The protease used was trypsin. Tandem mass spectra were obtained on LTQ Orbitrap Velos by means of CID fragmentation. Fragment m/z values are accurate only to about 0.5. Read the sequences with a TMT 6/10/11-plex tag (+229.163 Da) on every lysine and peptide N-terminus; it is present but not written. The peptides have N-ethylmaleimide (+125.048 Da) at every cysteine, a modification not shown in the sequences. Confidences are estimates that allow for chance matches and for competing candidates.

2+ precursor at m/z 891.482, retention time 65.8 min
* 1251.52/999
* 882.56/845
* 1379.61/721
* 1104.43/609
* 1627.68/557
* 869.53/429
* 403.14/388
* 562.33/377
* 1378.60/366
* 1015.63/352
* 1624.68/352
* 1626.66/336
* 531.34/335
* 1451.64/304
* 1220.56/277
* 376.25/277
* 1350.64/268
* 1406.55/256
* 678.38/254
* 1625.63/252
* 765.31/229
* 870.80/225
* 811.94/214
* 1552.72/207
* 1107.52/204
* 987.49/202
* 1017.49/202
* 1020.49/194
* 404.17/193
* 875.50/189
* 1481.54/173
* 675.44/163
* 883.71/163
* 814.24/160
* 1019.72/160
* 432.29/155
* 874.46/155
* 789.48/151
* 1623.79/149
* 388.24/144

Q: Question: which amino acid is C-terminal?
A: K = lysine.

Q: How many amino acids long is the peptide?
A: Residue count: 11.

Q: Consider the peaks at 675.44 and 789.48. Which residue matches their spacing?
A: The difference is 114.04, which corresponds to asparagine (N), residue mass 114.04.

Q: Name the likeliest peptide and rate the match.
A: TTVFSCNLGEK, probability 99%

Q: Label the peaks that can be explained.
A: 376.25 is y(1), 432.29 is b(2), 531.34 is b(3), 562.33 is y(3), 675.44 is y(4), 678.38 is b(4), 765.31 is b(5), 789.48 is y(5), 882.56 is parent-18(2+), 1017.49 is y(6), 1104.43 is y(7), 1107.52 is b(7), 1220.56 is b(8), 1251.52 is y(8), 1350.64 is y(9), 1406.55 is b(10), 1451.64 is y(10)